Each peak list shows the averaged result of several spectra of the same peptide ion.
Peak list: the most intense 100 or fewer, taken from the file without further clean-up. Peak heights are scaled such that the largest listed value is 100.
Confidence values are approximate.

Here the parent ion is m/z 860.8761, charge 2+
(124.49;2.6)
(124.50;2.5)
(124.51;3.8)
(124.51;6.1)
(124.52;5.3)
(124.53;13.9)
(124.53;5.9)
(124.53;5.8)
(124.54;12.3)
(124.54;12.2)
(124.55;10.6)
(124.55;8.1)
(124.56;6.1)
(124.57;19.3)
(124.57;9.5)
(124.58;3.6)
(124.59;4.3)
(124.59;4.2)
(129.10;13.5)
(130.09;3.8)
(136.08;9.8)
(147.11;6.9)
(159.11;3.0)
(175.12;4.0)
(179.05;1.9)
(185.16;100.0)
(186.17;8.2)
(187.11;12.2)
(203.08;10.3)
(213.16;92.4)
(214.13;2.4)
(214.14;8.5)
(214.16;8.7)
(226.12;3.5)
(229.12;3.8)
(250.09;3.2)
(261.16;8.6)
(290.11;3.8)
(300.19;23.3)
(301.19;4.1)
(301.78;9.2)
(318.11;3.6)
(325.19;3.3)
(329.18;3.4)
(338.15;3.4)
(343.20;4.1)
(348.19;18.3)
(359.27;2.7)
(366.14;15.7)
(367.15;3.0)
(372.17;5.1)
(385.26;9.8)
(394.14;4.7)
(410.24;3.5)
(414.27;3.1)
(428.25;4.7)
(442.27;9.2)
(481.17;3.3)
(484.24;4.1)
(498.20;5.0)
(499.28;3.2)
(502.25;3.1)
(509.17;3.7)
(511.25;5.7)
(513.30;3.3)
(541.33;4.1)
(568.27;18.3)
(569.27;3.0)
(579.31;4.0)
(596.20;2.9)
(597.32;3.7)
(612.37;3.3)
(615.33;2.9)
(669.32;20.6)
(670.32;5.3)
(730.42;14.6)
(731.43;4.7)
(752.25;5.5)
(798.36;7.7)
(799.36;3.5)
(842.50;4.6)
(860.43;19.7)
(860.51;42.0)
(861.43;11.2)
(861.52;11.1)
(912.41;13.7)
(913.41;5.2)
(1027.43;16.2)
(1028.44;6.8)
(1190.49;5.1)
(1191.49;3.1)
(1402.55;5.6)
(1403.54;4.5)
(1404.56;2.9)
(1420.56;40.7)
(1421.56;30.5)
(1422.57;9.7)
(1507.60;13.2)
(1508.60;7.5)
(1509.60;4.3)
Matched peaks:
129.10,y1-18
130.09,y1-17
136.08,immonium Y
147.11,y1
159.11,internal VS-28
185.16,a2
186.17,a2 M+1
187.11,internal VS
213.16,b2
214.16,b2 M+1
261.16,y2
300.19,b3
301.19,b3 M+1
348.19,y3
511.25,y4
568.27,y5
569.27,y5 M+1
669.32,y6
670.32,y6 M+1
798.36,y7
799.36,y7 M+1
912.41,y8
913.41,y8 M+1
1027.43,y9
1028.44,y9 M+1
1190.49,y10
1191.49,y10 M+1
1403.54,y11-18
1404.56,y11-18 M+1
Top candidate: LVSW(+44.99)YDNETGYSNK (0.99)
Modified residues: nitration on W4 | Molecular formula: C75H105N19O28 | Calculated mass: 1719.7376 Da | Share of listed intensity explained: 45% | Bond coverage: 12 of 13 | Protein match: Glyceraldehyde-3-phosphate dehydrogenase A (gapA, P0A9B2) | Position in protein: 308-321 | Protein's organism: Escherichia coli

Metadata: The biological source of the sample is Escherichia coli. Note that fragmentation was by HCD.